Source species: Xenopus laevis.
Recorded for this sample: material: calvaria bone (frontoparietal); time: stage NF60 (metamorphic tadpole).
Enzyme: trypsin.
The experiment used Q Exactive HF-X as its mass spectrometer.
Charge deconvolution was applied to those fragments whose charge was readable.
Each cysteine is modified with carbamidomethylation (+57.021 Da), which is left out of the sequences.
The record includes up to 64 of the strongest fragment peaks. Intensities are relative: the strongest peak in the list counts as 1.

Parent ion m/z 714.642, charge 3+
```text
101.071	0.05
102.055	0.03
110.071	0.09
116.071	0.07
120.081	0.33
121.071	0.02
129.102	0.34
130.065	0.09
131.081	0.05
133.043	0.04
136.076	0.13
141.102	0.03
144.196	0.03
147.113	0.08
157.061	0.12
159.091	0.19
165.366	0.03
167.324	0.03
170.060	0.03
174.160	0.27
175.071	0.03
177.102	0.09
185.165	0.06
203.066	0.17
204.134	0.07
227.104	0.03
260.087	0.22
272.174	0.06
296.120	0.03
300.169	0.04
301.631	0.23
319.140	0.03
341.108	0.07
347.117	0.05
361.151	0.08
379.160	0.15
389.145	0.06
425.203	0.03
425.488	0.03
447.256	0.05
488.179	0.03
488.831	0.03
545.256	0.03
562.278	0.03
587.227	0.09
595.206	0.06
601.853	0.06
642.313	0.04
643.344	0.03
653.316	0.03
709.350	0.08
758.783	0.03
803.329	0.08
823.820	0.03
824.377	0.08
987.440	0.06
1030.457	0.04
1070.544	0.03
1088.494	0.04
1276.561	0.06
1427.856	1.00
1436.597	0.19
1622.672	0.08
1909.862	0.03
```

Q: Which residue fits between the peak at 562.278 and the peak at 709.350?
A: The separation is 147.072, consistent with phenylalanine (F) at residue mass 147.068.

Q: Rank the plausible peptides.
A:
  SDGFLWCSTTYDFDKDGK (prob. 99%)

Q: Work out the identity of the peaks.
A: 120.08 (immonium F); 129.10 (y1-H2O); 133.04 (immonium C(cam)); 136.08 (immonium Y); 147.11 (y1); 159.09 (immonium W); 175.07 (a2); 203.07 (b2); 204.13 (y2); 260.09 (b3); 389.15 (b4-H2O); 447.26 (y4); 545.26 (y5-NH3); 562.28 (y5); 709.35 (y6); 803.33 (y13-NH3 2+); 824.38 (y7); 987.44 (y8); 1088.49 (y9); 1276.56 (y11); 1436.60 (y12); 1622.67 (y13)

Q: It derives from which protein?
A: 72 kDa type IV collagenase (mmp2.S, Q8UUZ3), residues 249 to 266; it is shared, with other genes numbering 3.

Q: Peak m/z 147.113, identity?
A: You are looking at y1 at m/z 147.113, which corresponds to the last residue (K), charge 1+.

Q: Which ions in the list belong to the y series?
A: y1, y2, y4, y5, y6, y7, y8, y9, y11, y12 and y13.